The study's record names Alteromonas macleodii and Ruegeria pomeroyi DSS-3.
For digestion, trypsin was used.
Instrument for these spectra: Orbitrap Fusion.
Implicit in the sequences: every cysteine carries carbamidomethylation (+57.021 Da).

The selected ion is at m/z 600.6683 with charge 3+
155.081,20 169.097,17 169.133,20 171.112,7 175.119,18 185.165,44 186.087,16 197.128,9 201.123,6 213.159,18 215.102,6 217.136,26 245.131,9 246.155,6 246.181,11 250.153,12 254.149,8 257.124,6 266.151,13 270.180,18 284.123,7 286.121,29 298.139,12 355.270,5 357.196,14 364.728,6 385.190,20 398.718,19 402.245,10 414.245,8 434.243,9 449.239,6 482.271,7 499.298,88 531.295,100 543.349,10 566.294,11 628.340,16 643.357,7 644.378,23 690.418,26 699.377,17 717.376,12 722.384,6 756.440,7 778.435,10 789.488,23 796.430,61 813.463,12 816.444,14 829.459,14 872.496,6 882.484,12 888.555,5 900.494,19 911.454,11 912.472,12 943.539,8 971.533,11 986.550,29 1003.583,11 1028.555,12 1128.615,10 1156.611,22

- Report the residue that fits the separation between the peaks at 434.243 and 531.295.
  They sit 97.052 apart, and that matches proline (P) (residue mass 97.053).

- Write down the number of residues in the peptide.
  A total of 17 residues.

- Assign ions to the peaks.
  246.181 y2 +VK, 434.243 y4 +GM, 531.295 y5 +P, 266.151 y5^2, 644.378 y6 +I, 829.459 y8 +GQ, 778.435 y15^2, 245.131 b2 +IM, 643.357 b5 +LRE, 756.440 b6 +L, 813.463 b7 +G, 900.494 b8 +S, 971.533 b9 +A, 1028.555 b10 +G, 1156.611 b11 +Q, 796.430 b7-17, 398.718 b7-17^2, 882.484 b8-18, 217.136 a2, 872.496 a8, 943.539 a9, 1128.615 a11, 257.124 int(AGQ), 286.121 int(PGM), 385.190 int(PGMV)

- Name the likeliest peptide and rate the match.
  IMLRELGSAGQIPGMVK
Estimated confidence: 99%

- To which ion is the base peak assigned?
  The signal at m/z 531.295 corresponds to y5, namely the last 5 residues (PGMVK), charge 1+.